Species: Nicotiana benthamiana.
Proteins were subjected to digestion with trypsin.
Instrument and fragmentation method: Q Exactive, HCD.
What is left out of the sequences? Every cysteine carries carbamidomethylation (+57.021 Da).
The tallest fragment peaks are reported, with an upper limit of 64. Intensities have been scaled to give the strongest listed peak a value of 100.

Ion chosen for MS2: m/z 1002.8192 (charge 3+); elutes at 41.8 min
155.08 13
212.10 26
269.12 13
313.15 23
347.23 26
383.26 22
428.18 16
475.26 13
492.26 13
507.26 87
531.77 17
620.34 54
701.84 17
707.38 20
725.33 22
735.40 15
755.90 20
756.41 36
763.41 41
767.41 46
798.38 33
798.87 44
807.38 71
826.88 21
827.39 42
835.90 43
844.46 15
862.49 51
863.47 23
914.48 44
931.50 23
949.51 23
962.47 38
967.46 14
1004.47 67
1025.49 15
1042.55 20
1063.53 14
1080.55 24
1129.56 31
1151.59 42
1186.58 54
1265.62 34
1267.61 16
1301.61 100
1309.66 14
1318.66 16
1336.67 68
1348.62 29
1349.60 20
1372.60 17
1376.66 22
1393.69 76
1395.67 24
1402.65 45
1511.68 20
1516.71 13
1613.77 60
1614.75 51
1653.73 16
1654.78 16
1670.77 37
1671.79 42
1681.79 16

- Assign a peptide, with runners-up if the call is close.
  1. LTHTGPGVVSMANAGPNTN[Deamidated]GSQFFICTVK - high, 98%

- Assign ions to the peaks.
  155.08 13 GP internal
212.10 26 PN internal
269.12 13 GPN internal
313.15 23 PNT internal
347.23 26 y3
383.26 22 unknown
428.18 16 PNTN[Deamidated] internal
475.26 13 b10++
492.26 13 b5-H2O
507.26 87 y4
531.77 17 b11-H2O++
620.34 54 y5
701.84 17 y12++
707.38 20 unknown
725.33 22 unknown
735.40 15 unknown
755.90 20 unknown
756.41 36 unknown
763.41 41 b8
767.41 46 y6
798.38 33 y14-H2O++
798.87 44 y14-NH3++
807.38 71 y14++
826.88 21 y15-H2O++
827.39 42 y15-NH3++
835.90 43 y15++
844.46 15 b9-H2O
862.49 51 b9
863.47 23 unknown
914.48 44 y7
931.50 23 b10-H2O
949.51 23 b10
962.47 38 unknown
967.46 14 unknown
1004.47 67 unknown
1025.49 15 y8-NH3
1042.55 20 y8
1063.53 14 unknown
1080.55 24 b11
1129.56 31 y9
1151.59 42 b12
1186.58 54 y10
1265.62 34 b13
1267.61 16 unknown
1301.61 100 y11
1309.66 14 unknown
1318.66 16 b14-H2O
1336.67 68 b14
1348.62 29 unknown
1349.60 20 unknown
1372.60 17 b27-NH3++
1376.66 22 b15-NH3
1393.69 76 b15
1395.67 24 unknown
1402.65 45 y12
1511.68 20 unknown
1516.71 13 y13
1613.77 60 y14
1614.75 51 unknown
1653.73 16 y15-NH3
1654.78 16 unknown
1670.77 37 y15
1671.79 42 unknown
1681.79 16 unknown

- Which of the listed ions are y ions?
  y3, y4, y5, y6, y7, y8, y9, y10, y11, y12, y13, y14 and y15.